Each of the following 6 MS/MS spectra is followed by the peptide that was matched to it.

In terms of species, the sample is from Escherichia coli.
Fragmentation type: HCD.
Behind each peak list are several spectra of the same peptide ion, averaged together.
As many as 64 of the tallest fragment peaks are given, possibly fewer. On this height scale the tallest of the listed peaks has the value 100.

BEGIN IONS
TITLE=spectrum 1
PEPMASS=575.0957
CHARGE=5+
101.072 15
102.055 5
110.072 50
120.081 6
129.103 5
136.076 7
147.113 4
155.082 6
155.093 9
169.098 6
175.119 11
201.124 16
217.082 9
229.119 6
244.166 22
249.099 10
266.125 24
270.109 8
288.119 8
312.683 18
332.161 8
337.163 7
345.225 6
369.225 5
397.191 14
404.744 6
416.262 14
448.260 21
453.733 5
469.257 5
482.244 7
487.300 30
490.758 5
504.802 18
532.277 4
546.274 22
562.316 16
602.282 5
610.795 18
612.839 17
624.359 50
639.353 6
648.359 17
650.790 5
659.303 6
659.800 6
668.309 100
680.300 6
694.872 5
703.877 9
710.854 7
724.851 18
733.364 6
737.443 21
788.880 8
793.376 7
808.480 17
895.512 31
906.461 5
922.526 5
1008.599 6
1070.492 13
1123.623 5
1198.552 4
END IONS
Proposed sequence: HQAYGVHLGQEDLQATDLSAIHAAGLR
Confidence: confident
Chemical formula: C124H195N39O40
Order not shown by the fragments: H1-Q2, Y4-H7, G25-L26
Identified fragments:
m/z 175.119: y1
m/z 345.225: y3
m/z 416.262: y4
m/z 487.300: y5
m/z 624.359: y6
m/z 312.683: y6++
m/z 737.443: y7
m/z 369.225: y7++
m/z 808.480: y8
m/z 404.744: y8++
m/z 895.512: y9
m/z 448.260: y9++
m/z 1008.599: y10
m/z 504.802: y10++
m/z 1123.623: y11
m/z 562.316: y11++
m/z 612.839: y12++
m/z 648.359: y13++
m/z 266.125: b2
m/z 337.163: b3
m/z 793.376: b7
m/z 397.191: b7++
m/z 906.461: b8
m/z 453.733: b8++
m/z 482.244: b9++
m/z 546.274: b10++
m/z 610.795: b11++
m/z 668.309: b12++
m/z 724.851: b13++
m/z 788.880: b14++
m/z 639.353: y13-H2O++
m/z 703.877: y14-NH3++
m/z 249.099: b2-NH3
m/z 602.282: b11-NH3++
m/z 659.303: b12-H2O++
m/z 659.800: b12-NH3++
m/z 201.124: int. LS
m/z 217.082: int. TD
m/z 229.119: int. DL
m/z 270.109: int. ATD-H2O
m/z 288.119: int. ATD
m/z 101.072: immonium Q
m/z 102.055: immonium E
m/z 110.072: immonium H
m/z 136.076: immonium Y

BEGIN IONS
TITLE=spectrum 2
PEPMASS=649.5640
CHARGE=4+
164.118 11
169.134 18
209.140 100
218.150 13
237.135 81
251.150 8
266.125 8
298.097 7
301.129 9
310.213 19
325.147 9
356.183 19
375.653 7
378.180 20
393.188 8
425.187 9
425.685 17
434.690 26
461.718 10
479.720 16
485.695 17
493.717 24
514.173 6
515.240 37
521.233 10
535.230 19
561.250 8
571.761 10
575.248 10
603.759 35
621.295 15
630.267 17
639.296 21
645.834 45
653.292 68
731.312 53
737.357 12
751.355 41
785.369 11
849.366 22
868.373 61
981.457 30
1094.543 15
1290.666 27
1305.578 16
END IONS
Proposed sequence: HVHQM(ox)AEHYGVPVILHTDHC(cam)AK
Confidence: confident
Chemical formula: C113H171N35O32S2
Order not shown by the fragments: H1-V2, H3-M5, A6-E7, P12-V13, A21-K22
Identified fragments:
m/z 218.150: y2
m/z 378.180: y3
m/z 515.240: y4
m/z 630.267: y5
m/z 731.312: y6
m/z 868.373: y7
m/z 434.690: y7++
m/z 981.457: y8
m/z 1094.543: y9
m/z 1290.666: y11
m/z 645.834: y11++
m/z 237.135: b2
m/z 325.147: b5++
m/z 849.366: b7
m/z 425.187: b7++
m/z 493.717: b8++
m/z 575.248: b9++
m/z 603.759: b10++
m/z 1305.578: b11
m/z 653.292: b11++
m/z 751.355: b13++
m/z 425.685: y7-H2O++
m/z 356.183: b3-H2O
m/z 785.369: b7-CH4SO
m/z 209.140: a2
m/z 251.150: int. LH
m/z 266.125: int. HQ
m/z 298.097: int. HC(cam)
m/z 301.129: int. HY
m/z 310.213: int. PVI
m/z 514.173: int. TDHC(cam)

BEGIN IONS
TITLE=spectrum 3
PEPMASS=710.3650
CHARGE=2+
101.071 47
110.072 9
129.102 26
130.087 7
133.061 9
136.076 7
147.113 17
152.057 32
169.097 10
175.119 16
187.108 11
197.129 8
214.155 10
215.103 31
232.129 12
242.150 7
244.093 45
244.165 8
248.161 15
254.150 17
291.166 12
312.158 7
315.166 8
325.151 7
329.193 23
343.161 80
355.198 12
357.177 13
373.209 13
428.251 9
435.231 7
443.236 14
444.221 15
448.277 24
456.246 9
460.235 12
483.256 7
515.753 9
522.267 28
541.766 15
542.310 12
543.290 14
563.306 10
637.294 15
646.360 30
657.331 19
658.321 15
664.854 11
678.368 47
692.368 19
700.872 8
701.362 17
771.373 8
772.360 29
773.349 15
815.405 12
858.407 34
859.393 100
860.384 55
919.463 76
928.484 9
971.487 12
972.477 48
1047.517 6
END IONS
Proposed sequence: GTLTQPGKN(deam)SPYR
Confidence: confident
Chemical formula: C61H98N18O21
Order not shown by the fragments: G1-T4, P6-K8, P11-Y12
Identified fragments:
m/z 175.119: y1
m/z 435.231: y3
m/z 522.267: y4
m/z 637.294: y5
m/z 919.463: y8
m/z 460.235: y8++
m/z 1047.517: y9
m/z 373.209: b4
m/z 515.753: y9-NH3++
m/z 254.150: b3-H2O
m/z 355.198: b4-H2O
m/z 483.256: b5-H2O
m/z 244.165: a3
m/z 701.362: precursor-H2O++
m/z 101.071: immonium Q
m/z 136.076: immonium Y

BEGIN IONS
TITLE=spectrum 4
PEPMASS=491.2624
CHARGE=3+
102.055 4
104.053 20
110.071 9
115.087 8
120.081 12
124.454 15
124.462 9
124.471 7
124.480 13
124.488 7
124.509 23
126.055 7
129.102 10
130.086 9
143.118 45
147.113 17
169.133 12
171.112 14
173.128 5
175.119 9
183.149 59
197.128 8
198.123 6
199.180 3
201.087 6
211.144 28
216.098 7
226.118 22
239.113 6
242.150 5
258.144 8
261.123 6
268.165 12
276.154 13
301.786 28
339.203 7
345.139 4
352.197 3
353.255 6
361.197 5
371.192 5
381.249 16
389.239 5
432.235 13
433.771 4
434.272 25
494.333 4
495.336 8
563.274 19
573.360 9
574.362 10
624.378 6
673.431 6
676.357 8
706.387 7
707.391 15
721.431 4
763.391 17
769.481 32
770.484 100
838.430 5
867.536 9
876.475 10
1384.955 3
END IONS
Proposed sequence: GIAEPQLSLMAWR
Confidence: confident
Chemical formula: C66H106N18O18S
Order not shown by the fragments: G1-I2, P5-Q6
Identified fragments:
m/z 175.119: y1
m/z 361.197: y2
m/z 432.235: y3
m/z 563.274: y4
m/z 676.357: y5
m/z 763.391: y6
m/z 876.475: y7
m/z 171.112: b2
m/z 242.150: b3
m/z 371.192: b4
m/z 143.118: a2
m/z 339.203: int. PQL
m/z 102.055: immonium E
m/z 104.053: immonium M

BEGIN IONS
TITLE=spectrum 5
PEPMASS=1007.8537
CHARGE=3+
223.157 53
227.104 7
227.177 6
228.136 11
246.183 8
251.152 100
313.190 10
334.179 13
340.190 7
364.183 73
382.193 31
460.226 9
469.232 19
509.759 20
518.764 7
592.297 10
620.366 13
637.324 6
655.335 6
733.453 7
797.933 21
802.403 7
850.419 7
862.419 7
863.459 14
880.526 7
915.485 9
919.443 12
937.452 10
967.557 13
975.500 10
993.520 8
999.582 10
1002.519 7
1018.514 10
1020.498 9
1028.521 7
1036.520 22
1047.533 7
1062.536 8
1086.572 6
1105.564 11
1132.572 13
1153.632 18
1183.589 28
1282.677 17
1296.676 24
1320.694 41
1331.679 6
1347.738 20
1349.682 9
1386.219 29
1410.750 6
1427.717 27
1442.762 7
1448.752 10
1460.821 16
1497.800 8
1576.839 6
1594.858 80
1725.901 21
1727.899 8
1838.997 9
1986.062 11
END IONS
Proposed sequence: HLMPELESVFLMPSKEWSFISSSLVK
Confidence: confident
Chemical formula: C140H217N31O39S2
Order not shown by the fragments: P4-E7, S14-K15, S21-L24, V25-K26
Identified fragments:
m/z 246.183: y2
m/z 620.366: y6
m/z 733.453: y7
m/z 880.526: y8
m/z 967.557: y9
m/z 1153.632: y10
m/z 1282.677: y11
m/z 1497.800: y13
m/z 1594.858: y14
m/z 797.933: y14++
m/z 1725.901: y15
m/z 863.459: y15++
m/z 1838.997: y16
m/z 1986.062: y17
m/z 1086.572: y19++
m/z 1320.694: y23++
m/z 1386.219: y24++
m/z 1442.762: y25++
m/z 251.152: b2
m/z 382.193: b3
m/z 850.419: b7
m/z 937.452: b8
m/z 469.232: b8++
m/z 1036.520: b9
m/z 518.764: b9++
m/z 1183.589: b10
m/z 592.297: b10++
m/z 1296.676: b11
m/z 1427.717: b12
m/z 1576.839: y14-H2O
m/z 364.183: b3-H2O
m/z 919.443: b8-H2O
m/z 460.226: b8-H2O++
m/z 1018.514: b9-H2O
m/z 509.759: b9-H2O++
m/z 223.157: a2
m/z 227.104: int. PE
m/z 313.190: int. PSK
m/z 334.179: int. SVF
m/z 340.190: int. PEL
m/z 655.335: int. PELESV

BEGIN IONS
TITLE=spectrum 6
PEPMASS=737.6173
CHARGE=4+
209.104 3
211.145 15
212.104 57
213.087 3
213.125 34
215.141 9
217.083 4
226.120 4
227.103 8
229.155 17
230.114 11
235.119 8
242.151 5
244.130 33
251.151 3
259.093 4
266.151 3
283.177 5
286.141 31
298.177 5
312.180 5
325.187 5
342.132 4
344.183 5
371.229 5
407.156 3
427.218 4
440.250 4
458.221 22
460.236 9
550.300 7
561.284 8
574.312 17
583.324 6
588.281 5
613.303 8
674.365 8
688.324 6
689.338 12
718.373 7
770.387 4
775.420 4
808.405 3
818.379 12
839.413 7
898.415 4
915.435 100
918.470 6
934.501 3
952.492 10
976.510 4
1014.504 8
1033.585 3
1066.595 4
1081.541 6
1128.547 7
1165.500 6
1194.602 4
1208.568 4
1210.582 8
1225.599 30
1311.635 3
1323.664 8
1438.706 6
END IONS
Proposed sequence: GLDIEELPHVVN(deam)YELPNVPEDYVHR
Confidence: fairly confident
Chemical formula: C133H199N33O43
Order not shown by the fragments: G1-D3, I4-L15, Y22-V23, H24-R25
Identified fragments:
m/z 312.180: y2
m/z 574.312: y4
m/z 689.338: y5
m/z 818.379: y6
m/z 915.435: y7
m/z 458.221: y7++
m/z 1014.504: y8
m/z 1128.547: y9
m/z 1225.599: y10
m/z 613.303: y10++
m/z 286.141: b3
m/z 898.415: y7-NH3
m/z 1208.568: y10-NH3
m/z 211.145: int. LP
m/z 212.104: int. PN
m/z 227.103: int. PE
m/z 235.119: int. PH
m/z 259.093: int. EE
m/z 325.187: int. LPN
m/z 342.132: int. PED